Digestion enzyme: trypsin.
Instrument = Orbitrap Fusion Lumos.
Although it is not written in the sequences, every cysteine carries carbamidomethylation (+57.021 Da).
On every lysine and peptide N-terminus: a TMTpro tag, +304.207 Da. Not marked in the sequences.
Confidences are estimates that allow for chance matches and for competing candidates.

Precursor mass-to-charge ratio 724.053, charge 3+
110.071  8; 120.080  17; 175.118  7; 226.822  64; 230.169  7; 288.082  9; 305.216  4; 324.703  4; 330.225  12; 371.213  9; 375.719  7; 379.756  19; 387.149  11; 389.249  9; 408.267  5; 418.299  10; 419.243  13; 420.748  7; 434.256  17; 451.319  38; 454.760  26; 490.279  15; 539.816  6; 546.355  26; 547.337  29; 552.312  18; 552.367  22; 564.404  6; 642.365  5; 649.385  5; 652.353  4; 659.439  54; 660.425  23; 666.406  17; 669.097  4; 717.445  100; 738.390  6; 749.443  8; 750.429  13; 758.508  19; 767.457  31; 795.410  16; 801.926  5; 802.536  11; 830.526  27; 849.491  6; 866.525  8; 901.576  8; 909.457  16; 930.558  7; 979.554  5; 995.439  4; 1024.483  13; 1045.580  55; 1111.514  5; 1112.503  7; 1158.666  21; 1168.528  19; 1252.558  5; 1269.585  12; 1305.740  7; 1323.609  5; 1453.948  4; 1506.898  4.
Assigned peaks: y1 (175.118), y3 (389.249), y4 (552.312), y5 (738.390), y6 (795.410), y7 (909.457), y8 (1024.483), y9 (1111.514), y10 (1168.528), y11 (1269.585), b1 (434.256), b2 (547.337), b3 (660.425), b4 (717.445), b5 (830.526), b6 (901.576), y11-NH3 (1252.558), y12-NH3 (1323.609), a5 (802.536), cleaved tag (305.216)
Plausible peptides:
1. ELLGLATGSDNGWYTLR	almost certain, 99%
Modifications: only the fixed ones
Monoisotopic mass: 2169.1391 Da
Residues whose order the peaks leave open: T15-L16
Probably co-isolated: IQLVGDDLFVTNTK, charge 3, m/z 724.42; its peaks: y1 (451.319), b2 (546.355), y2 (552.367), b3 (659.439), y3 (666.406), b4 (758.508), y4 (767.457), y5 (866.525), b6 (930.558), b7 (1045.580), b8 (1158.666), b9 (1305.740)